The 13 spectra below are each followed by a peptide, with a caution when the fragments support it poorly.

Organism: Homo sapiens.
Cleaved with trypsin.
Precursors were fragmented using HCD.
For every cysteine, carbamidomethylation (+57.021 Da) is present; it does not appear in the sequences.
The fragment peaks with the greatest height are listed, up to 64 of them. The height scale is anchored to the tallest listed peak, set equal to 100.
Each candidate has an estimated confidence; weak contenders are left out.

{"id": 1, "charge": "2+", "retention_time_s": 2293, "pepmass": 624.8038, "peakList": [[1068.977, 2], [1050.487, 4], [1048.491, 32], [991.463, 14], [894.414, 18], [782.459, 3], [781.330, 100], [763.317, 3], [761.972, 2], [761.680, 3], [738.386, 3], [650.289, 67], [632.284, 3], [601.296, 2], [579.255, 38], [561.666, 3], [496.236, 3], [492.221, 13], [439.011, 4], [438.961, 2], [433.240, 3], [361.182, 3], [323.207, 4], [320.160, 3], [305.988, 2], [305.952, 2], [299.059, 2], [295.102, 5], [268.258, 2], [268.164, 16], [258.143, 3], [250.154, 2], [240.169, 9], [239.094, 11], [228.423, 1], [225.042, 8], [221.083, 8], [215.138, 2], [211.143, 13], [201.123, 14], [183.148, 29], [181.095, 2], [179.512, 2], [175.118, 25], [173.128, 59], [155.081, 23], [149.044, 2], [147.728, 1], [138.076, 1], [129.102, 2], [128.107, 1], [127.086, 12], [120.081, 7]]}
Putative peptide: SLGPIMASMADR - 99%
Mass error: -5.7 ppm
Protein match: Zinc finger CCHC domain-containing protein 12 (ZCCHC12, Q6PEW1)
Position in protein: 32-43
Taxon: Homo sapiens
Fragment ions: 127.086 int GP-CO, 155.081 int GP, 173.128 a2, 175.118 y1, 183.148 int PI-CO, 201.123 b2, 211.143 int PI, 258.143 b3, 268.164 int LGP, 361.182 y3, 492.221 y4, 496.236 y9(2+), 579.255 y5, 632.284 y6-H2O, 650.289 y6, 763.317 y7-H2O, 781.330 y7, 894.414 y8, 991.463 y9, 1048.491 y10

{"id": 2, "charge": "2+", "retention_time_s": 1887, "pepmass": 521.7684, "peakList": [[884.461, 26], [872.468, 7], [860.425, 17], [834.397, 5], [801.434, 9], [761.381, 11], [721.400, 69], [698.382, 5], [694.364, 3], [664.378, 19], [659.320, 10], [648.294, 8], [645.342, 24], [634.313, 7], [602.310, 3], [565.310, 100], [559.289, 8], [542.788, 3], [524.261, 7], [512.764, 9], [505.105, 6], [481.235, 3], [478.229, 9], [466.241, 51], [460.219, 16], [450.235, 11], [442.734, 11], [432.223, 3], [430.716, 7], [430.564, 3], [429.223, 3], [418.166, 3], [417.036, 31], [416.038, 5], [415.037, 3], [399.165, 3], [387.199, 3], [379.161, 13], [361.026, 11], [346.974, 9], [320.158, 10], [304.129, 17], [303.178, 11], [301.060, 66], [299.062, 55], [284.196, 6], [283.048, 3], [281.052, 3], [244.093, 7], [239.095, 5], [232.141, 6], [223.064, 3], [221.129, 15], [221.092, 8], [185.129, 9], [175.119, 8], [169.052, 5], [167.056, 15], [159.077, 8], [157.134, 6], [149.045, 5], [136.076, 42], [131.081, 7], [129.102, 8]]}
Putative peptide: GTYGVVYAGR - 99%
Mass error: -2.0 ppm
Protein match: Mitogen-activated protein kinase kinase kinase 6 (MAP3K6, O95382)
Position in protein: 657-666
Taxon: Homo sapiens
Fragment ions: 131.081 a2, 136.076 Imm-Y, 159.077 b2, 175.119 y1, 221.092 int YG, 232.141 y2, 303.178 y3, 304.129 b3-H2O, 320.158 int YGV, 379.161 b4, 442.734 y8(2+), 450.235 a5, 460.219 b5-H2O, 466.241 y4, 478.229 b5, 512.764 prec-H2O(2+), 559.289 b6-H2O, 565.310 y5, 664.378 y6, 721.400 y7, 884.461 y8

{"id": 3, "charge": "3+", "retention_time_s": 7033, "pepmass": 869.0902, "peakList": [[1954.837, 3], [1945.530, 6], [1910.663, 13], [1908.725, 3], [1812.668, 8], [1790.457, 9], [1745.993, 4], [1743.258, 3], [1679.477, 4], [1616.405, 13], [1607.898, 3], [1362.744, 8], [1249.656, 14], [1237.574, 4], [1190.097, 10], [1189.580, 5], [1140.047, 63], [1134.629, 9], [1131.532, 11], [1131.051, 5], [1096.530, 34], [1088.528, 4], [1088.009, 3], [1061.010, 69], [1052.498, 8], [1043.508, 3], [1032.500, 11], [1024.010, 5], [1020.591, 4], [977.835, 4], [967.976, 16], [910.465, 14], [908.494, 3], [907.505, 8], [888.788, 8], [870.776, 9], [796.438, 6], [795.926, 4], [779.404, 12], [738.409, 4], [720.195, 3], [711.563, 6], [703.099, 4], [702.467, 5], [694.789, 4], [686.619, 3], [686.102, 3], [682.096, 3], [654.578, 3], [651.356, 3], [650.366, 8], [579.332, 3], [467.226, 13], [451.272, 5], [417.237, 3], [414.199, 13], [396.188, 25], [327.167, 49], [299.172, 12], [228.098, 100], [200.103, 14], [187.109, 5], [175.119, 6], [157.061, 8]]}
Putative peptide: [Acetyl]-GGAVSAGEDNDDLIDNLKEAQYIR - 99%
Mass error: +7.1 ppm
Protein match: Protein-L-isoaspartate O-methyltransferase domain-containing protein 1 (PCMTD1, Q96MG8)
Position in protein: 2-25
Taxon: Homo sapiens
Fragment ions: 157.061 b2, 175.119 y1, 187.109 int VS, 200.103 a3, 228.098 b3, 299.172 a4, 327.167 b4, 396.188 b5-H2O, 414.199 b5, 451.272 y3, 467.226 b6-H2O, 579.332 y4, 650.366 y5, 738.409 y12(2+), 779.404 y6, 795.926 y13(2+), 907.505 y7, 910.465 y15(2+), 967.976 y16(2+), 1020.591 y8, 1032.500 y17(2+), 1052.498 y18-NH3(2+), 1061.010 y18(2+), 1088.009 y19-NH3(2+), 1096.530 y19(2+), 1131.051 y20-H2O(2+), 1131.532 y20-NH3(2+), 1134.629 y9, 1140.047 y20(2+), 1189.580 y21(2+), 1249.656 y10, 1362.744 y11

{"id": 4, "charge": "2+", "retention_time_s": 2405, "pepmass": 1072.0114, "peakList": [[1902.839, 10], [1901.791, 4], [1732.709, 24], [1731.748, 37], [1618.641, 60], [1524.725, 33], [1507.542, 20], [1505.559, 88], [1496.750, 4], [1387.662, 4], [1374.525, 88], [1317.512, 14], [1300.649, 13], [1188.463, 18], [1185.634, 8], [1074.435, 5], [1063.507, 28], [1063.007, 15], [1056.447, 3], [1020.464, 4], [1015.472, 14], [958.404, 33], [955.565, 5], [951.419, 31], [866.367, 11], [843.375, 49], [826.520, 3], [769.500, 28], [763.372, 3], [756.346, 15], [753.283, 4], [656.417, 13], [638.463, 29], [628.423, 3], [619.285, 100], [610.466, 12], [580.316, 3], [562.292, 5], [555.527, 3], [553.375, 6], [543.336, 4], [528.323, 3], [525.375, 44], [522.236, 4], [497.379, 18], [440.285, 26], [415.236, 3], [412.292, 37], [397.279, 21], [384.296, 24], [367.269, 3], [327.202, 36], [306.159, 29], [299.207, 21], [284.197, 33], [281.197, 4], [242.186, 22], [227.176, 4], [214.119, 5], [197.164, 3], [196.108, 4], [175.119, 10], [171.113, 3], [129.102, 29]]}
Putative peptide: LKGIIIMGEDDDSHPSEMR - 99%
Mass error: -0.1 ppm
Protein match: PITH domain-containing protein 1 (PITHD1, Q9GZP4)
Position in protein: 88-106
Taxon: Homo sapiens
Fragment ions: 171.113 int GI, 175.119 y1, 227.176 int II, 242.186 b2, 281.197 b3-H2O, 284.197 int GII, 299.207 b3, 306.159 y2, 384.296 a4, 397.279 int GIII, 412.292 b4, 415.236 int IIMG, 497.379 a5, 522.236 y4, 525.375 b5, 610.466 a6, 619.285 y5, 638.463 b6, 753.283 y13(2+), 756.346 y6, 769.500 b7, 826.520 b8, 843.375 y7, 866.367 y15(2+), 951.419 y17(2+), 955.565 b9, 958.404 y8, 1015.472 y18(2+), 1063.007 prec-H2O(2+), 1063.507 prec-NH3(2+), 1185.634 b11, 1188.463 y10, 1300.649 b12, 1317.512 y11, 1374.525 y12, 1387.662 b13, 1496.750 a14, 1505.559 y13, 1524.725 b14, 1618.641 y14, 1731.748 y15

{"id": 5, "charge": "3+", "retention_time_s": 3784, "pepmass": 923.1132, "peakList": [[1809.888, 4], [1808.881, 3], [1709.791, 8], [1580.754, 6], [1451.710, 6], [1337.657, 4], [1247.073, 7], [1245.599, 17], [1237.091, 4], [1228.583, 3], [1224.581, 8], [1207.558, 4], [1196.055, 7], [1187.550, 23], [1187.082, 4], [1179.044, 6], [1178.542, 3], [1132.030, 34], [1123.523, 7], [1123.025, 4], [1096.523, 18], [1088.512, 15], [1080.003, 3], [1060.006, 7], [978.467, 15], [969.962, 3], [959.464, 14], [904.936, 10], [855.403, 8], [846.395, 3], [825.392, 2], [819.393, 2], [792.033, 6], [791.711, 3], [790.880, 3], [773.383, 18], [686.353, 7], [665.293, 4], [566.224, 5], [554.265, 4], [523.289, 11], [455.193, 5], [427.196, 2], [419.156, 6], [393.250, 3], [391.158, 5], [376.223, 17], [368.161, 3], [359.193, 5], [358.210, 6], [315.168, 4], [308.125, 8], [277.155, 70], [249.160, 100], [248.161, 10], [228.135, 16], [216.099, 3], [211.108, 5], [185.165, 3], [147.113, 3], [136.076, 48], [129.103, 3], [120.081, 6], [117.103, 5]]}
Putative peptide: YIVQSGYFVEENLQHWSYFQTK selected as M+1 - 90%
Protein match: ADP-ribosylhydrolase ARH1 (ADPRH, P54922)
Position in protein: 205-226
Taxon: Homo sapiens
Fragment ions: 120.081 Imm-F, 129.103 y1-H2O, 136.076 Imm-Y, 147.113 y1, 216.099 int QS, 228.135 int VQ, 248.161 y2, 249.160 a2, 277.155 b2, 308.125 int SGY, 315.168 int VQS, 358.210 b3-H2O, 359.193 y3-NH3, 368.161 int GYF, 376.223 b3, 455.193 int SGYF, 523.289 y4, 686.353 y5, 773.383 y6, 790.880 y12(2+), 846.395 y13-H2O(2+), 855.403 y13(2+), 904.936 y14(2+), 959.464 y7, 969.962 y15-NH3(2+), 978.467 y15(2+), 1060.006 y16(2+), 1080.003 y17-NH3(2+), 1088.512 y17(2+), 1096.523 y8, 1123.025 y18-H2O(2+), 1123.523 y18-NH3(2+), 1132.030 y18(2+), 1187.550 b19-NH3(2+), 1196.055 b19(2+), 1207.558 y9-NH3, 1224.581 y9, 1245.599 y20(2+), 1337.657 y10, 1451.710 y11, 1580.754 y12, 1709.791 y13

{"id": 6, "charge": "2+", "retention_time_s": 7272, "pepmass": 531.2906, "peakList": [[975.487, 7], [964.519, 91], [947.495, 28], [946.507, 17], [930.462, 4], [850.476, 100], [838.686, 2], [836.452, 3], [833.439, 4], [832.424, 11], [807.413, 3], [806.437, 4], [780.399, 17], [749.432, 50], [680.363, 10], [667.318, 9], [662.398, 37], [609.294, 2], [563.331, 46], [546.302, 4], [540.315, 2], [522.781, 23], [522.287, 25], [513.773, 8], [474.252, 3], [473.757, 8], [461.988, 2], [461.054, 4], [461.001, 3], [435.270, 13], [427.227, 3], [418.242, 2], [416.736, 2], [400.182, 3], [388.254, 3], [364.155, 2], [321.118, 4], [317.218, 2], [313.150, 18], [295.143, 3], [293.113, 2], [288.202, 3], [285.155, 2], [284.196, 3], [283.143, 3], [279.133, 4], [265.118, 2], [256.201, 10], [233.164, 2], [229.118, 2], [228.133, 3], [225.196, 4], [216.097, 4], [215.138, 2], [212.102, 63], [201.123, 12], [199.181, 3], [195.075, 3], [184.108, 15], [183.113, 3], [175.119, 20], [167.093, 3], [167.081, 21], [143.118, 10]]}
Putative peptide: PNTSVQFLR - 99%
Mass error: +0.1 ppm
Protein match: Fatty acid synthase (FASN, P49327)
Position in protein: 194-202
Taxon: Homo sapiens
Fragment ions: 175.119 y1, 184.108 a2, 195.075 b2-NH3, 212.102 b2, 216.097 int NT, 228.133 int VQ, 285.155 a3, 288.202 y2, 295.143 b3-H2O, 313.150 b3, 400.182 b4, 416.736 y7-H2O(2+), 418.242 y3-NH3, 435.270 y3, 473.757 y8-H2O(2+), 474.252 y8-NH3(2+), 522.287 prec-H2O(2+), 522.781 prec-NH3(2+), 546.302 y4-NH3, 563.331 y4, 609.294 b6-H2O, 662.398 y5, 749.432 y6, 850.476 y7, 946.507 y8-H2O, 947.495 y8-NH3, 964.519 y8

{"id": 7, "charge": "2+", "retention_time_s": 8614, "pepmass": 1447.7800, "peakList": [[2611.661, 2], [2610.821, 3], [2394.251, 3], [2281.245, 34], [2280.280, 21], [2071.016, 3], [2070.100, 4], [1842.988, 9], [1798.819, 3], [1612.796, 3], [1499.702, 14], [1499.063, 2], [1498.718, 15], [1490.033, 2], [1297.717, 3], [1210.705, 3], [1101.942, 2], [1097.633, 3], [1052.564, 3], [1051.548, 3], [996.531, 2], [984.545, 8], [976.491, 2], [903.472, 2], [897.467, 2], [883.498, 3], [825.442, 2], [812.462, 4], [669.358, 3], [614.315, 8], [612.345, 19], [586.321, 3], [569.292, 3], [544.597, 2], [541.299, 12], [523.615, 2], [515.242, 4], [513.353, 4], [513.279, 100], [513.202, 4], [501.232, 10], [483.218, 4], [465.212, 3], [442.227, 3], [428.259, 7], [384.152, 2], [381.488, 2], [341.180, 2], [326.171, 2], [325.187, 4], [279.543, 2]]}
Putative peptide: VGSAADIPINISETDLSLLTATVVPPSGR selected as M+1 - 70%; alternatively VGSAADIPIN[Deamidated]ISETDLSLLTATVVPPSGR - 20%
Protein match: Filamin-A (FLNA, P21333)
Position in protein: 1965-1993
Taxon: Homo sapiens
Fragment ions (top candidate): 325.187 int PIN, 326.171 int DIP, 483.218 b6-H2O, 501.232 b6, 513.279 y5, 586.321 a7, 612.345 y6, 614.315 b7, 812.462 y8, 883.498 y9, 984.545 y10, 1097.633 y11, 1210.705 y12, 1842.988 y18, 2070.100 y20, 2280.280 y22

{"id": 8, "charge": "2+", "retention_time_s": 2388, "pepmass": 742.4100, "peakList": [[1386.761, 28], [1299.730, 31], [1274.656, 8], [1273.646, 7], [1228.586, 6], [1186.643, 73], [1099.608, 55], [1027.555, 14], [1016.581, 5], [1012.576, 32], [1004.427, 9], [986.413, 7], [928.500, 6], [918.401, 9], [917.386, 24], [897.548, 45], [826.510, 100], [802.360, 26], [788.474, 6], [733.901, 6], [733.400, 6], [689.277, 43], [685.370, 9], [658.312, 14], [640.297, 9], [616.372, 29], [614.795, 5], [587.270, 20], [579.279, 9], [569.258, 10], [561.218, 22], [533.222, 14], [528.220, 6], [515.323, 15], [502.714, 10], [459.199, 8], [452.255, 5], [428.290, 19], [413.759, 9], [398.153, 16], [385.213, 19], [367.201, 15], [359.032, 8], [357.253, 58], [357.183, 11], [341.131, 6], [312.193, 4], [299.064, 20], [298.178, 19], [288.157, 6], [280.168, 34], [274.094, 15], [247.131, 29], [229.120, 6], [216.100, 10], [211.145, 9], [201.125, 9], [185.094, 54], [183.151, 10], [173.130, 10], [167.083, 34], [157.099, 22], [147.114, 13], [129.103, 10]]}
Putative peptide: PSLSSDAPITSAPLK - 99%
Mass error: +8.4 ppm
Protein match: Complement component C1q receptor (CD93, Q9NPY3)
Position in protein: 519-533
Taxon: Homo sapiens
Fragment ions: 129.103 y1-H2O, 147.114 y1, 157.099 a2, 167.083 b2-H2O, 173.130 int SL-CO, 183.151 int PI-CO, 185.094 b2, 201.125 int SL, 211.145 int PI, 280.168 b3-H2O, 288.157 int SLS, 298.178 b3, 312.193 int PIT, 357.183 int TSAP, 357.253 y3, 367.201 b4-H2O, 385.213 b4, 413.759 y8(2+), 428.290 y4, 515.323 y5, 569.258 b6-H2O, 587.270 b6, 616.372 y6, 640.297 b7-H2O, 658.312 b7, 685.370 y14-NH3(2+), 733.400 prec-H2O(2+), 733.901 prec-NH3(2+), 826.510 y8, 897.548 y9, 1012.576 y10, 1099.608 y11, 1186.643 y12, 1299.730 y13, 1386.761 y14

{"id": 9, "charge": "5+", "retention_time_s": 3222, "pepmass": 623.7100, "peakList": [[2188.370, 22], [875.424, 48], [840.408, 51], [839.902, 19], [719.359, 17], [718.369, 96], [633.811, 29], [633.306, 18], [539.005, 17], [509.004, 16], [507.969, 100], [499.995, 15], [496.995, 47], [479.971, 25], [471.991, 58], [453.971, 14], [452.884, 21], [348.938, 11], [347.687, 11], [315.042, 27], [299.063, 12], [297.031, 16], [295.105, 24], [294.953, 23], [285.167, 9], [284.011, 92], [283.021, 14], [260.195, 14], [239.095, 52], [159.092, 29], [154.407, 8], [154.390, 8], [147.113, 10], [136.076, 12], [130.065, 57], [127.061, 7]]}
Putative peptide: DKN[Deamidated]HPAVVMWSVANEPASHLESAGYYLK - 60%
Fragment ions: 136.076 Imm-Y, 147.113 y1, 159.092 Imm-W, 260.195 y2, 633.811 b11(2+), 718.369 y13(2+), 839.902 y15(2+), 840.408 b15(2+), 875.424 y16(2+)

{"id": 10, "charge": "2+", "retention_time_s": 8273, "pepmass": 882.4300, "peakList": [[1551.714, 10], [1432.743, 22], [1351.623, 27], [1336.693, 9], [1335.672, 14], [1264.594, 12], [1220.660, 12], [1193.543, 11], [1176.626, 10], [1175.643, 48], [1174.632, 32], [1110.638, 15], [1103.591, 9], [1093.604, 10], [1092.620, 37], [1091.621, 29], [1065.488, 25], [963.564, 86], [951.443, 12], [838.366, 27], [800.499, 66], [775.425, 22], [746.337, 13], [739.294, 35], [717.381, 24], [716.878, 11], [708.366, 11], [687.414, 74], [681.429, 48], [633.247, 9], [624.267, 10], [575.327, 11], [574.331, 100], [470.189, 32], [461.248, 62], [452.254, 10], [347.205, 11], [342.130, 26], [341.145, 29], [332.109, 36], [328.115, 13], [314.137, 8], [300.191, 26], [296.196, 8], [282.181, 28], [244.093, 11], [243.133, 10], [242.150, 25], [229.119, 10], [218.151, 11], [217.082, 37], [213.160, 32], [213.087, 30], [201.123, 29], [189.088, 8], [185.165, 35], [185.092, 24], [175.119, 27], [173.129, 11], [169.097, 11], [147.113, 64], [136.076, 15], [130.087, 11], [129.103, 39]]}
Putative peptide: SEDPDQ[Deamidated]QYLILNTAR - 70%; alternatively SEDPDQQ[Deamidated]YLILNTAR - 25%
Protein match: Vacuolar protein sorting-associated protein 35 (VPS35, Q96QK1)
Position in protein: 500-514
Taxon: Homo sapiens
Fragment ions (top candidate): 136.076 Imm-Y, 175.119 y1, 189.088 a2, 217.082 b2, 328.115 int DPD, 332.109 b3, 342.130 int EDP, 347.205 y3, 461.248 y4, 470.189 int PDQ[Deamidated]Q, 574.331 y5, 633.247 int PDQ[Deamidated]QY, 687.414 y6, 708.366 y12-NH3(2+), 716.878 y12(2+), 746.337 int PDQ[Deamidated]QYL, 800.499 y7, 963.564 y8, 1091.621 y9, 1092.620 y9 M+1, 1220.660 y10, 1432.743 y12

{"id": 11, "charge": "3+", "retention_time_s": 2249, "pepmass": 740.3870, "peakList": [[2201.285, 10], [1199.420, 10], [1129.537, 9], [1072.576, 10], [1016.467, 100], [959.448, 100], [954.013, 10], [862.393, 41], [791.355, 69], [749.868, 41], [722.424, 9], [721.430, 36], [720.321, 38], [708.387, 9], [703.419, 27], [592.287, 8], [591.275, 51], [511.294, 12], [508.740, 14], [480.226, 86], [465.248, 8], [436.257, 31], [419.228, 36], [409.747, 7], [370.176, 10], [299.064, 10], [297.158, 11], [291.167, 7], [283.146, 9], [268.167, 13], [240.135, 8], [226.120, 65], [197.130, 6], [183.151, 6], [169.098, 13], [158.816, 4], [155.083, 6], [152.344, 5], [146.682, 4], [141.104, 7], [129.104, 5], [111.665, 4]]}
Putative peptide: LTAPQPIPAGGSLGPAAEGDGAGSK - 90%
Mass error: +7.3 ppm
Protein match: snRNA-activating protein complex subunit 2 (SNAPC2, Q13487)
Position in protein: 263-287
Taxon: Homo sapiens
Fragment ions: 129.104 y1-H2O, 141.104 int AP-CO, 155.083 int GP, 169.098 int AP, 197.130 b2-H2O, 226.120 int PQ, 240.135 int PAA, 268.167 b3-H2O, 291.167 y3, 297.158 int APQ, 370.176 int PAGGS, 419.228 y5, 436.257 int PQPI, 480.226 y11(2+), 508.740 y12(2+), 511.294 b5, 591.275 y7, 703.419 b7-H2O, 720.321 y8, 721.430 b7, 749.868 y18(2+), 791.355 y9, 862.393 y10, 959.448 y11, 1016.467 y12, 1072.576 b12-H2O, 1129.537 y13

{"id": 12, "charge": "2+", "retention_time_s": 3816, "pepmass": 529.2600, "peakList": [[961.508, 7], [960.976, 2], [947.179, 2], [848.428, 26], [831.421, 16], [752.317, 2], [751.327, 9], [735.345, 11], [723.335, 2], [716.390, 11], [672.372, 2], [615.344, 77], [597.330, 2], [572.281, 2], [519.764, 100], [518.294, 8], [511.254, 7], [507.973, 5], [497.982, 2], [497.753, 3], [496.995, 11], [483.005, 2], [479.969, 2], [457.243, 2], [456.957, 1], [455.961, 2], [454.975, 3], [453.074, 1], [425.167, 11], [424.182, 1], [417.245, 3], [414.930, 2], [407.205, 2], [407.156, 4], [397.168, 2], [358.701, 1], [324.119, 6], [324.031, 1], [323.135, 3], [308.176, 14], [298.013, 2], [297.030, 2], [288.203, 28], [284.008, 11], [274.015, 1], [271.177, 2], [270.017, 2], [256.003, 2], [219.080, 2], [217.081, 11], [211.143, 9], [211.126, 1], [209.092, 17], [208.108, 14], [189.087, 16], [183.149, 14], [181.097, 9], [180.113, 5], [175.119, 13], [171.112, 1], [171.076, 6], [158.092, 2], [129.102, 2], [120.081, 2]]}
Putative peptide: Q[Deamidated]PDTPTELR - 65%; alternatively QPDTPTELR selected as M+1 - 30%
Protein match: Maleylacetoacetate isomerase (GSTZ1, O43708)
Position in protein: 207-215
Taxon: Homo sapiens
Fragment ions (top candidate): 158.092 y1-NH3, 175.119 y1, 209.092 b2-H2O, 271.177 y2-NH3, 288.203 y2, 308.176 y5(2+), 324.119 b3-H2O, 358.701 y6(2+), 407.205 y7-H2O(2+), 417.245 y3, 425.167 b4-H2O, 518.294 y4, 597.330 y5-H2O, 615.344 y5, 716.390 y6, 752.317 b7-H2O, 831.421 y7

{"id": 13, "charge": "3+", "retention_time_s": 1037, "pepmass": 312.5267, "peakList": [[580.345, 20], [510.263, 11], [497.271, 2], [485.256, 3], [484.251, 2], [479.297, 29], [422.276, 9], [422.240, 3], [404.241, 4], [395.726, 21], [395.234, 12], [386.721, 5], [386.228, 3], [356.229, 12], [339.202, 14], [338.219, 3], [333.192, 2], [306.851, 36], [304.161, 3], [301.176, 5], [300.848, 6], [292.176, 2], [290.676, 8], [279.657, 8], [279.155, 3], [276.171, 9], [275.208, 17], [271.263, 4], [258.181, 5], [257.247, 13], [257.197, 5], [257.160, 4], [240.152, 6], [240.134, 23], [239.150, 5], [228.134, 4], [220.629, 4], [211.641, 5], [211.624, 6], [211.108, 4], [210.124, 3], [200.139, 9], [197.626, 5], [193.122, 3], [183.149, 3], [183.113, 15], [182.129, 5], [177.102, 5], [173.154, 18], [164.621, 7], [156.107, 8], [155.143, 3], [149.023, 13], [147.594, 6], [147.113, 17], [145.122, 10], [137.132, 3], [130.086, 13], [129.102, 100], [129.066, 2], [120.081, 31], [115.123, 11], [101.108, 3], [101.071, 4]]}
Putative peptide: KQVTGFKK - 99%
Mass error: -1.8 ppm
Protein match: Sorting nexin-18 (SNX18, Q96RF0)
Position in protein: 455-462
Taxon: Homo sapiens
Fragment ions: 101.071 Imm-Q, 101.108 a1, 120.081 b2-H2O(2+), 129.102 y1-H2O, 130.086 y1-NH3, 147.113 y1, 200.139 int QV-CO, 211.641 y3(2+), 220.629 b4-NH3(2+), 228.134 int QV, 239.150 b2-H2O, 240.134 b2-NH3, 240.152 y4(2+), 257.160 b2, 257.197 y2-H2O, 258.181 y2-NH3, 275.208 y2, 276.171 int FK, 290.676 y5(2+), 306.851 prec-NH3(3+), 333.192 int GFK, 338.219 b3-H2O, 339.202 b3-NH3, 356.229 b3, 386.228 b7-H2O(2+), 386.721 b7-NH3(2+), 395.234 b7(2+), 395.726 y7-NH3(2+), 404.241 y7(2+), 422.276 y3, 479.297 y4, 497.271 b5-NH3, 580.345 y5